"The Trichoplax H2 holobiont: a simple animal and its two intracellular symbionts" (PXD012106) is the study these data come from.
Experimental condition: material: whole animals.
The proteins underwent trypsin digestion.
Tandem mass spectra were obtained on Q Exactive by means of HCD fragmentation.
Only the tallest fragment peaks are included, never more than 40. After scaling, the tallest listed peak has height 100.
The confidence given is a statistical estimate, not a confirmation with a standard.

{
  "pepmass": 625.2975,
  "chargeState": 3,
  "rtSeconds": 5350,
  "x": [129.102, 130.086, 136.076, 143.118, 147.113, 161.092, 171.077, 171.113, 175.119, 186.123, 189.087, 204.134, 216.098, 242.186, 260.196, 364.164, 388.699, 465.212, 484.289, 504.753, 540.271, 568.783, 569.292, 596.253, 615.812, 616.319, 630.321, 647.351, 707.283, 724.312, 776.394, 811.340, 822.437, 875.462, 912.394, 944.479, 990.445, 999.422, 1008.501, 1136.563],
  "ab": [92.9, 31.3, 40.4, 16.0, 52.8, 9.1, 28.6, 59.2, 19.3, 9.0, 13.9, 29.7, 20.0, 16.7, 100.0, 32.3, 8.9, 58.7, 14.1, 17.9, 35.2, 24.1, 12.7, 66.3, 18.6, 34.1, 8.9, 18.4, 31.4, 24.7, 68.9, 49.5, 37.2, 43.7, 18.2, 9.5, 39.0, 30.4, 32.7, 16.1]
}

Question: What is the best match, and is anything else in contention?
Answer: KLNQYEVSTSQMTC[Carbamidomethyl]GK
Certainty: high, 99%

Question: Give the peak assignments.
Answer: 129.102 (y1-H2O); 776.394 (b6); 596.253 (y5); 465.212 (y4); 147.113 (y1); 811.340 (y7); 875.462 (b7); 136.076 (Imm-Y); 364.164 (y3); 707.283 (y6-NH3); 130.086 (y1-NH3); 999.422 (y9); 204.134 (y2); 171.077 (int ST-H2O); 724.312 (y6); 216.098 (int SQ); 647.351 (b5); 912.394 (y8); 242.186 (b2); 484.289 (b4); 189.087 (int ST); 944.479 (b8-H2O); 161.092 (int ST-CO); 186.123 (y2-H2O); 630.321 (b5-NH3); 388.699 (b6++)

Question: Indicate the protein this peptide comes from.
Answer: Choline/carnitine acyltransferase domain-containing protein (TRIADDRAFT_33379, B3SCI6, Trichoplax adhaerens), residues 533 to 548.